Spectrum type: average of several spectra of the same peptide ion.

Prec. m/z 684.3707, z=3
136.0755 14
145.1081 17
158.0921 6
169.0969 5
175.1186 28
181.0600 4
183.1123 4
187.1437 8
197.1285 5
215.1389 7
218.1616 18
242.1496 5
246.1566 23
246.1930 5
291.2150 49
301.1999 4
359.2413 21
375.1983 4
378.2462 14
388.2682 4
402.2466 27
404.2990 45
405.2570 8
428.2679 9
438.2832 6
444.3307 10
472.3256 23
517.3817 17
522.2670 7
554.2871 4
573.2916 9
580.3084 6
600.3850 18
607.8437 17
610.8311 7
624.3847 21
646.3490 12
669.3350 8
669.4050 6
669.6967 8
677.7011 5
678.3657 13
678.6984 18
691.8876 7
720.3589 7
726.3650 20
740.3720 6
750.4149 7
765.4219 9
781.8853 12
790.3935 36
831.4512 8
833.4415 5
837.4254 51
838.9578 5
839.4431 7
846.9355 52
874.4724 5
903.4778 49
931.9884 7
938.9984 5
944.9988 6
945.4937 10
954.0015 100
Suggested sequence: [iTRAQ4plex]-TILQC[Carbamidomethyl]ALNRPAFFAER, high, 99%
Modified residues: an iTRAQ 4-plex tag on the N-terminus and carbamidomethylation on C5
Matched intensity: 55%
Stretches of unproven order: N8-R9
Peak identities: 145.1081 -> tag ion | 158.0921 -> y1-NH3 | 169.0969 -> internal PA | 175.1186 -> y1 | 218.1616 -> a1 | 242.1496 -> internal LQ | 246.1566 -> b1 | 359.2413 -> b2 | 375.1983 -> y3 | 444.3307 -> a3 | 472.3256 -> b3 | 522.2670 -> y4 | 554.2871 -> y9^2 | 600.3850 -> b4 | 607.8437 -> b9^2 | 610.8311 -> y10^2 | 646.3490 -> y11^2 | 669.3350 -> y5 | 678.3657 -> precursor-H2O^3 | 678.6984 -> precursor-NH3^3 | 691.8876 -> b11^2 | 726.3650 -> y12^2 | 740.3720 -> y6 | 765.4219 -> b12^2 | 781.8853 -> y13-NH3^2 | 790.3935 -> y13^2 | 831.4512 -> b6 | 837.4254 -> y7 | 838.9578 -> b13^2 | 846.9355 -> y14^2 | 874.4724 -> b14^2 | 903.4778 -> y15^2 | 938.9984 -> b15^2

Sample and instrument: The specimen is from Plasmodium falciparum. Peptides were fragmented with HCD.